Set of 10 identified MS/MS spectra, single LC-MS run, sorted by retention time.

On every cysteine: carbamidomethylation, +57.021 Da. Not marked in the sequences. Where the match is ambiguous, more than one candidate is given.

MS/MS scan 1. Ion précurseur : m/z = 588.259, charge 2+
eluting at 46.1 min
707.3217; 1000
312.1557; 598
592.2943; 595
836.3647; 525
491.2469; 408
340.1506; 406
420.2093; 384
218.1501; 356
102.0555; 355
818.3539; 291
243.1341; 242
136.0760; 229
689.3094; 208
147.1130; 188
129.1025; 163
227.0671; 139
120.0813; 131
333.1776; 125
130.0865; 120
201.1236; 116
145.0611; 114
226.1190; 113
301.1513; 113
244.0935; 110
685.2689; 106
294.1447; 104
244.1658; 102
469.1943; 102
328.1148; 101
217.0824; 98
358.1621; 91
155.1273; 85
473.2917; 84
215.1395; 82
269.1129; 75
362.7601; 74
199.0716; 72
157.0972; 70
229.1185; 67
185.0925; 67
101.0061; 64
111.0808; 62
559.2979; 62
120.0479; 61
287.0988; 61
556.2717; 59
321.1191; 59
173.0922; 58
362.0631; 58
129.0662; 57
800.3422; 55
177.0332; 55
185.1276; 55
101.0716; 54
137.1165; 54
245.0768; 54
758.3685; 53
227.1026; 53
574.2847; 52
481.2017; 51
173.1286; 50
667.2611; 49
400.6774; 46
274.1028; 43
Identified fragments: {"147.1130": "y1 +K", "218.1501": "y2 +A", "333.1776": "y3 +D", "420.2093": "y4 +S", "491.2469": "y5 +A", "592.2943": "y6 +T", "707.3217": "y7 +D", "836.3647": "y8 +E", "227.0671": "b2 +(pyro)-QD", "340.1506": "b3 +I", "469.1943": "b4 +E", "685.2689": "b6 +DT", "129.1025": "y1-H2O", "130.0865": "y1-NH3", "201.1236": "y2-NH3", "574.2847": "y6-H2O", "689.3094": "y7-H2O", "818.3539": "y8-H2O", "667.2611": "b6-H2O", "199.0716": "a2", "312.1557": "a3", "173.0922": "internal TA", "215.1395": "internal IE-CO", "217.0824": "internal DT", "229.1185": "internal DI", "243.1341": "internal IE", "245.0768": "internal ED", "274.1028": "internal ASD", "358.1621": "internal DIE", "101.0716": "immonium Q", "102.0555": "immonium E"}
ID: (pyro)-QDIEDTASDAK (prob. 0.99)
Molecular formula: C47H74N12O23

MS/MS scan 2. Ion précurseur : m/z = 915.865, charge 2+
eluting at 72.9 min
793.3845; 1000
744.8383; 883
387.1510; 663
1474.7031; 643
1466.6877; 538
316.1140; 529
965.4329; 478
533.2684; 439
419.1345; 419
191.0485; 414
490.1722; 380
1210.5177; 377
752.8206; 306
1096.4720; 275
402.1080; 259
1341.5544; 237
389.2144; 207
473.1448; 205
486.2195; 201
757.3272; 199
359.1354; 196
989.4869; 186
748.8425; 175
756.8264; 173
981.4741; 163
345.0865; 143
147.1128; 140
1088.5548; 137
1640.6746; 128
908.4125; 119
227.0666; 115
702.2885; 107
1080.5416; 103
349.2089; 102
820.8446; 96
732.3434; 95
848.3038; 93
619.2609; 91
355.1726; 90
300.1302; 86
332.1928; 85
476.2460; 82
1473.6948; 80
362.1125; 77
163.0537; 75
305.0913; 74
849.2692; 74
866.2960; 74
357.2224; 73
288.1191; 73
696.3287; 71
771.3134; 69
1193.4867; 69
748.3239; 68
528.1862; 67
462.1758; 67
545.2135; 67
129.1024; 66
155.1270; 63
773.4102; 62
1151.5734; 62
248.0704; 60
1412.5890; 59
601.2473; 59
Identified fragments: {"147.1128": "y1 +K", "332.1928": "y3 +GQ", "389.2144": "y4 +G", "476.2460": "y5 +S", "533.2684": "y6 +G", "696.3287": "y7 +Y", "793.3845": "y8 +P", "908.4125": "y9 +D", "965.4329": "y10 +G", "1096.4720": "y11 +M", "1210.5177": "y12 +N", "1341.5544": "y13 +M", "1412.5890": "y14 +A", "1640.6746": "y18", "820.8446": "y18++", "191.0485": "b1 +(carb)-M(ox)", "248.0704": "b2 +G", "305.0913": "b3 +G", "362.1125": "b4 +G", "419.1345": "b5 +G", "490.1722": "b6 +A", "866.2960": "b9 +MNM", "129.1024": "y1-H2O", "1193.4867": "y12-NH3", "849.2692": "b9-NH3", "163.0537": "a1", "462.1758": "a6"}
ID: (carb)-M(ox)GGGGAMNMGDPYGSGGQK (prob. 0.99)
Molecular formula: C71H111N23O28S3

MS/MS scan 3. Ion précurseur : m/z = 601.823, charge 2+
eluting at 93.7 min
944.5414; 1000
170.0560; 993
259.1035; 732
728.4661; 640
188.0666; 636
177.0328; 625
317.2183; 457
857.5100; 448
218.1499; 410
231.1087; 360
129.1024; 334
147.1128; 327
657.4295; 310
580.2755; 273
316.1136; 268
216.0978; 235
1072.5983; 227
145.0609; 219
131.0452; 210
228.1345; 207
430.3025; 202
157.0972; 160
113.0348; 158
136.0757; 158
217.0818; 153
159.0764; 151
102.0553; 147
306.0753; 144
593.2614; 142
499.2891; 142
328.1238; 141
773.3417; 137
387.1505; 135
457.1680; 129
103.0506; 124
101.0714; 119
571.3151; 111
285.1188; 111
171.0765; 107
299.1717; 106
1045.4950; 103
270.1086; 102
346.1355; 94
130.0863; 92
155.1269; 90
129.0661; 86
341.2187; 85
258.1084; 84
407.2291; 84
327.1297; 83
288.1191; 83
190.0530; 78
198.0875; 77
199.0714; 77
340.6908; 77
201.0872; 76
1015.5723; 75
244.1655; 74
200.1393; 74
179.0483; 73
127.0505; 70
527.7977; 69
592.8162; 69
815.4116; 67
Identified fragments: {"147.1128": "y1 +K", "218.1499": "y2 +A", "317.2183": "y3 +V", "430.3025": "y4 +I", "657.4295": "y6 +NL", "728.4661": "y7 +A", "857.5100": "y8 +E", "944.5414": "y9 +S", "1015.5723": "y10 +A", "1072.5983": "y11 +G", "131.0452": "b1 +(carb)-S", "188.0666": "b2 +G", "259.1035": "b3 +A", "346.1355": "b4 +S", "773.3417": "b8", "129.1024": "y1-H2O", "130.0863": "y1-NH3", "200.1393": "y2-H2O", "499.2891": "y10-H2O++", "527.7977": "y11-H2O++", "170.0560": "b2-H2O", "328.1238": "b4-H2O", "457.1680": "b5-H2O", "103.0506": "a1", "231.1087": "a3", "592.8162": "precursor-H2O++", "101.0714": "internal GA-CO", "129.0661": "internal GA", "159.0764": "internal AS", "198.0875": "internal GAS-H2O", "199.0714": "internal SE-H2O", "201.0872": "internal EA", "216.0978": "internal GAS", "217.0818": "internal SE", "228.1345": "internal NL", "270.1086": "internal ASE-H2O", "288.1191": "internal ASE", "299.1717": "internal ANL", "341.2187": "internal NLI", "102.0553": "immonium E"}
ID: (carb)-SGASEANLIVAK (prob. 0.99)
Molecular formula: C50H87N15O19

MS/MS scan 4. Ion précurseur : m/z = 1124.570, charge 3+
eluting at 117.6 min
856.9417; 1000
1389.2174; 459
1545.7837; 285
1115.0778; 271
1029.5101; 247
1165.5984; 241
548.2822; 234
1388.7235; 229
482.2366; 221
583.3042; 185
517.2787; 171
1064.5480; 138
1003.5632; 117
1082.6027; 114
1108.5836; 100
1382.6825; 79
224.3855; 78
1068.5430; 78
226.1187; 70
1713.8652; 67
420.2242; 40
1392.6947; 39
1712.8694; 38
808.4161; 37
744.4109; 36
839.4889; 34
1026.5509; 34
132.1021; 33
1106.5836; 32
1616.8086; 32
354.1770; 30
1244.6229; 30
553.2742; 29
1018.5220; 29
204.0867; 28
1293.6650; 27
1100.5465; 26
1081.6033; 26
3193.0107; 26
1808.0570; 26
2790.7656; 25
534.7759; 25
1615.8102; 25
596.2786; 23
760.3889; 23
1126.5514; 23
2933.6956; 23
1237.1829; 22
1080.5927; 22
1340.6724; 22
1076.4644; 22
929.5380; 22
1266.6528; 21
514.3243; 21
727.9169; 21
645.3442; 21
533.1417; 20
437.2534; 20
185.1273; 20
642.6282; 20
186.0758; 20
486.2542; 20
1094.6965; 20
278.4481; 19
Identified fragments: {"486.2542": "y9++", "1068.5430": "y10 +P", "534.7759": "y10++", "1165.5984": "y11 +P", "583.3042": "y11++", "1293.6650": "y12 +Q", "1615.8102": "y15 +PPQ", "808.4161": "y15++", "1712.8694": "y16 +P", "856.9417": "y16++", "1115.0778": "y21++", "1388.7235": "y26++", "596.2786": "b5", "1106.5836": "y21-NH3++", "226.1187": "internal PQ", "354.1770": "internal PQQ", "420.2242": "internal QPPP", "482.2366": "internal PQQQ", "517.2787": "internal PPPPQ", "548.2822": "internal PPPQQ", "1389.2174": "y26++ iso1", "1616.8086": "y15 iso1", "1713.8652": "y16 iso1"}
ID: (carb)-APQQQPPPQQPPPPQPPPQQPPPPPSYSPAR (prob. 0.90)
Molecular formula: C153H227N43O44

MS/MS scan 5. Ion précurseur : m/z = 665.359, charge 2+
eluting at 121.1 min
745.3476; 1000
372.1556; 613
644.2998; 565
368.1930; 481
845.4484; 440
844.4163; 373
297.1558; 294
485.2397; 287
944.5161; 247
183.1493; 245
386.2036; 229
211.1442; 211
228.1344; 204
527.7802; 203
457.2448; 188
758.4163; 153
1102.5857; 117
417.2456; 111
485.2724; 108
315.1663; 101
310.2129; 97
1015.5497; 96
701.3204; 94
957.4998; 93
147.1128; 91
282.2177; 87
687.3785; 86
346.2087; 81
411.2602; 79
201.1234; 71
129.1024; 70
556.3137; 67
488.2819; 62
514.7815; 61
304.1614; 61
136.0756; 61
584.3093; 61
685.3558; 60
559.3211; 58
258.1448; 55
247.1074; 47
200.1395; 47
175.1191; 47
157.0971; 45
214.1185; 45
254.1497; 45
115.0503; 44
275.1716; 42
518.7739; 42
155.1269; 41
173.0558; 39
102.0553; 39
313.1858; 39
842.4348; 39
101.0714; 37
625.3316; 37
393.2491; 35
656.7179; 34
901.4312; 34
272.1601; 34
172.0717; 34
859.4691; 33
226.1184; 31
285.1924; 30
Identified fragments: {"147.1128": "y1 +K", "275.1716": "y2 +Q", "346.2087": "y3 +A", "417.2456": "y4 +A", "488.2819": "y5 +A", "559.3211": "y6 +A", "687.3785": "y7 +Q", "758.4163": "y8 +A", "845.4484": "y9 +S", "944.5161": "y10 +V", "1015.5497": "y11 +A", "1102.5857": "y12 +S", "115.0503": "b1 +(carb)-A", "228.1344": "b2 +L", "315.1663": "b3 +S", "386.2036": "b4 +A", "485.2724": "b5 +V", "842.4348": "b9", "129.1024": "y1-H2O", "258.1448": "y2-NH3", "297.1558": "b3-H2O", "368.1930": "b4-H2O", "625.3316": "b7-H2O", "200.1395": "a2", "214.1185": "internal AAA", "254.1497": "internal LSA-H2O", "272.1601": "internal LSA", "101.0714": "immonium Q"}
ID: (carb)-ALSAVSAQAAAAQK (prob. 0.99)
Molecular formula: C55H96N18O20

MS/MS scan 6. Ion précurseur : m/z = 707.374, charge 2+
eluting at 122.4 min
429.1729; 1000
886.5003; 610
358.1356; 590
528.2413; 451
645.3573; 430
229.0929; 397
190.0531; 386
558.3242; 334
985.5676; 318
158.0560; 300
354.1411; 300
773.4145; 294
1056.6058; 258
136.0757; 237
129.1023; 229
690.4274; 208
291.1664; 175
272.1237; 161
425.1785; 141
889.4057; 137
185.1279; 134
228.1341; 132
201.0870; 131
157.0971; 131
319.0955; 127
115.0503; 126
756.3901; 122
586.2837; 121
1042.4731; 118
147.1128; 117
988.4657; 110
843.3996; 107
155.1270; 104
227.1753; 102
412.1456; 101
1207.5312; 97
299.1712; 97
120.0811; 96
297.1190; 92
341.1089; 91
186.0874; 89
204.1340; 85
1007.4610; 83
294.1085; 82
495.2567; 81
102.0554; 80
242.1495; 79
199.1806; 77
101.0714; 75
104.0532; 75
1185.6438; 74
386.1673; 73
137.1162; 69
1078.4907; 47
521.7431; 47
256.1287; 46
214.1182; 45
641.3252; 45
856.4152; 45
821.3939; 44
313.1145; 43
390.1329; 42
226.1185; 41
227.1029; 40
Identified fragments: {"147.1128": "y1 +K", "204.1340": "y2 +G", "291.1664": "y3 +S", "558.3242": "y6 +PGL", "645.3573": "y7 +S", "773.4145": "y8 +Q", "886.5003": "y9 +L", "985.5676": "y10 +V", "1056.6058": "y11 +A", "1185.6438": "y12 +E", "158.0560": "b1 +(carb)-N", "229.0929": "b2 +A", "358.1356": "b3 +E", "429.1729": "b4 +A", "528.2413": "b5 +V", "641.3252": "b6 +L", "856.4152": "b8 +QS", "129.1023": "y1-H2O", "756.3901": "y8-NH3", "341.1089": "b3-NH3", "412.1456": "b4-NH3", "201.0870": "internal AE", "242.1495": "internal LQ", "272.1237": "internal AEA", "101.0714": "immonium Q", "102.0554": "immonium E"}
ID: (carb)-NAEAVLQSPGLSGK (prob. 0.99)
Molecular formula: C59H100N18O22

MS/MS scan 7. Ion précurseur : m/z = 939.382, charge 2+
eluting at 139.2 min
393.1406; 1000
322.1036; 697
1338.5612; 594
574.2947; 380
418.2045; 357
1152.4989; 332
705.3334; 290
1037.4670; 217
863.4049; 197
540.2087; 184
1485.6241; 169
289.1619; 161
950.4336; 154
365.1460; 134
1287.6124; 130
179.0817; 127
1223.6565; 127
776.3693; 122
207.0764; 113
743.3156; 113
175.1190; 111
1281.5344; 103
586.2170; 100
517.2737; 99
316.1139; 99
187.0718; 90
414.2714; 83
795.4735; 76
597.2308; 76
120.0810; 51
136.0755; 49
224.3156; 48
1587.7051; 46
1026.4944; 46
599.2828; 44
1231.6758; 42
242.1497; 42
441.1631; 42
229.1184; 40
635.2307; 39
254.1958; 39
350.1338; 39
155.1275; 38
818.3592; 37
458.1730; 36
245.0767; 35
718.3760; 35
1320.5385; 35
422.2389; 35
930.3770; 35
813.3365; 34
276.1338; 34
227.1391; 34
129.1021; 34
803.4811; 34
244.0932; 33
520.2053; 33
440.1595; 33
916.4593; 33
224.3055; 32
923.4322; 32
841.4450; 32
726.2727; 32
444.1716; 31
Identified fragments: {"175.1190": "y1 +R", "289.1619": "y2 +N", "418.2045": "y3 +E", "517.2737": "y4 +V", "574.2947": "y5 +G", "705.3334": "y6 +M", "776.3693": "y7 +A", "863.4049": "y8 +S", "950.4336": "y9 +S", "1037.4670": "y10 +S", "1152.4989": "y11 +D", "1281.5344": "y12 +E", "1338.5612": "y13 +G", "1485.6241": "y14 +F", "743.3156": "y14++", "207.0764": "b1 +(carb)-Y", "322.1036": "b2 +D", "393.1406": "b3 +A", "540.2087": "b4 +F", "597.2308": "b5 +G", "726.2727": "b6 +E", "1320.5385": "y13-H2O", "179.0817": "a1", "365.1460": "a3", "930.3770": "precursor-H2O++", "187.0718": "internal DA", "229.1184": "internal VE", "244.0932": "internal EN", "245.0767": "internal ED", "276.1338": "internal AFG", "120.0810": "immonium F", "136.0755": "immonium Y"}
ID: (carb)-YDAFGEDSSSAMGVENR (prob. 0.99)
Molecular formula: C76H112N22O32S

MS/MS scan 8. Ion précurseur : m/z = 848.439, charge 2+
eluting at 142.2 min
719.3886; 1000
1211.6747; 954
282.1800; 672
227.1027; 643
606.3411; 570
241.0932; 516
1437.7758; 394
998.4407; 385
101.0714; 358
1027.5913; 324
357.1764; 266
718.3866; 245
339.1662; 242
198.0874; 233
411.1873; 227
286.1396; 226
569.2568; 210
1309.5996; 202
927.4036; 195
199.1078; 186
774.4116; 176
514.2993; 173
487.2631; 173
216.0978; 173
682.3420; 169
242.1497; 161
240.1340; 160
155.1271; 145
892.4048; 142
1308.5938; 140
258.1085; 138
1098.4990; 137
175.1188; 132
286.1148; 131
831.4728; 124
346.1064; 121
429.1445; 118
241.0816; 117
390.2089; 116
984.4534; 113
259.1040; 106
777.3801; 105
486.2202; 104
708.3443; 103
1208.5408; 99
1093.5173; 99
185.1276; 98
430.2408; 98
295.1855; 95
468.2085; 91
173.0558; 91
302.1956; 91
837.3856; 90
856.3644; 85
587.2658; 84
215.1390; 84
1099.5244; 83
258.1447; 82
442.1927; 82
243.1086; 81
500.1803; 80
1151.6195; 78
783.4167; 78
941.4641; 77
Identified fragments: {"175.1188": "y1 +R", "390.2089": "y3 +SQ", "718.3866": "y6 +SQL", "831.4728": "y7 +L", "1027.5913": "y9 +PV", "514.2993": "y9++", "1211.6747": "y11 +PS", "606.3411": "y11++", "1437.7758": "y13 +PE", "719.3886": "y13++", "783.4167": "y14++ +Q", "259.1040": "b2 +(carb)-SQ", "774.4116": "y14-H2O++", "241.0932": "b2-H2O", "411.1873": "internal PEPS", "101.0714": "immonium Q"}
ID: (carb)-SQPEPSPVLSQLSQR (prob. 0.99)
Molecular formula: C71H118N22O26

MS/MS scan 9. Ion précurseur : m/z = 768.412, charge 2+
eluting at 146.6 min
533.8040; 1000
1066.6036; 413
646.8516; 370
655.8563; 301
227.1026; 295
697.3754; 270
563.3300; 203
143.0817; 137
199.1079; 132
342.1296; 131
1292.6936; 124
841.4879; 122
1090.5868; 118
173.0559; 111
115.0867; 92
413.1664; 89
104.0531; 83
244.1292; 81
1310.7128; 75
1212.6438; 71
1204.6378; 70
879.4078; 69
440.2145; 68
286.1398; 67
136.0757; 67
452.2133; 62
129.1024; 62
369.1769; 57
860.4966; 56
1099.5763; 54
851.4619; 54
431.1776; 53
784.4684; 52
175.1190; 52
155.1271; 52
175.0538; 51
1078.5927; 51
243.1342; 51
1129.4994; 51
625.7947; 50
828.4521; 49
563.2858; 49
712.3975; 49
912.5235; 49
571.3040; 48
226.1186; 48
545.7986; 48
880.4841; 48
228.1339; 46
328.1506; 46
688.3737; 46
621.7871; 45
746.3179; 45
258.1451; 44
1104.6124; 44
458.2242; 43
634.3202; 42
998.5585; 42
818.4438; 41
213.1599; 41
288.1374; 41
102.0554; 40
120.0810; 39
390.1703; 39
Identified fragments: {"175.1190": "y1 +R", "784.4684": "y7", "841.4879": "y8 +G", "912.5235": "y9 +A", "1066.6036": "y11 +PG", "533.8040": "y11++", "1292.6936": "y13 +PE", "646.8516": "y13++", "697.3754": "y14++ +T", "143.0817": "b1 +(carb)-V", "244.1292": "b2 +T", "688.3737": "y14-H2O++", "226.1186": "b2-H2O", "452.2133": "b4-H2O", "115.0867": "a1", "199.1079": "internal TP", "227.1026": "internal PE", "328.1506": "internal TPE", "102.0554": "immonium E"}
ID: (carb)-VTPEPGAGPTQGLLR (prob. 0.99)
Molecular formula: C66H110N20O22

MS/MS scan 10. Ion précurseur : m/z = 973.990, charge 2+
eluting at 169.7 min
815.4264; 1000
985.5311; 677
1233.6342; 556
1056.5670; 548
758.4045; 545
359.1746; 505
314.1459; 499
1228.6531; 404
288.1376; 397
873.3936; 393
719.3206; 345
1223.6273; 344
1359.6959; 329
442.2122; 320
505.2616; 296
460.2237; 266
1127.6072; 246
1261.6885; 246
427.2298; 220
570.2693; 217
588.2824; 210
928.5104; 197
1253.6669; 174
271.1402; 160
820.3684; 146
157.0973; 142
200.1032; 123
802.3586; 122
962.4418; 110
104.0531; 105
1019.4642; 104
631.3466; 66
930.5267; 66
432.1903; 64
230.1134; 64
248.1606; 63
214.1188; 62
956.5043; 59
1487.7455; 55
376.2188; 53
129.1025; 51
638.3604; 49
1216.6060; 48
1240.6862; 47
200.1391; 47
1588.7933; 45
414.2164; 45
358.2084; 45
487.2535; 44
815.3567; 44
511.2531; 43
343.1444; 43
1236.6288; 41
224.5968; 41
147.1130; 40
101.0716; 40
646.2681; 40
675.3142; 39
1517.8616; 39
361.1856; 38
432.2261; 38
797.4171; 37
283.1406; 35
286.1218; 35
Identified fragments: {"147.1130": "y1 +K", "248.1606": "y2 +T", "376.2188": "y3 +Q", "505.2616": "y4 +E", "758.4045": "y7 +PGV", "815.4264": "y8 +G", "928.5104": "y9 +L", "985.5311": "y10 +G", "1056.5670": "y11 +A", "1127.6072": "y12 +A", "1228.6531": "y13 +T", "1359.6959": "y14 +M", "1487.7455": "y15 +Q", "1588.7933": "y16 +T", "157.0973": "b1 +(carb)-L", "288.1376": "b2 +M", "359.1746": "b3 +A", "460.2237": "b4 +T", "588.2824": "b5 +Q", "719.3206": "b6 +M", "820.3684": "b7 +T", "962.4418": "b9 +AA", "1019.4642": "b10 +G", "358.2084": "y3-H2O", "487.2535": "y4-H2O", "797.4171": "y8-H2O", "442.2122": "b4-H2O", "570.2693": "b5-H2O", "802.3586": "b7-H2O", "873.3936": "b8-H2O", "129.1025": "a1", "432.2261": "a4", "200.1032": "internal AAG", "230.1134": "internal TQ", "432.1903": "internal MATQ", "511.2531": "internal PGVEQ", "101.0716": "immonium Q", "104.0531": "immonium M"}
ID: (carb)-LMATQMTAAGLGPGVEQTK (prob. 0.99)
Molecular formula: C81H139N23O28S2

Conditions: Derived from Homo sapiens. Recorded for this sample: material: cells; strain: 143B.TK- and its rho0 derivative (mixed); method: SILAC labelling, Q Exactive; silac mix: rho0 cells versus parental 143B.TK- cells. Proteolysis was carried out with trypsin. Fragmentation = HCD.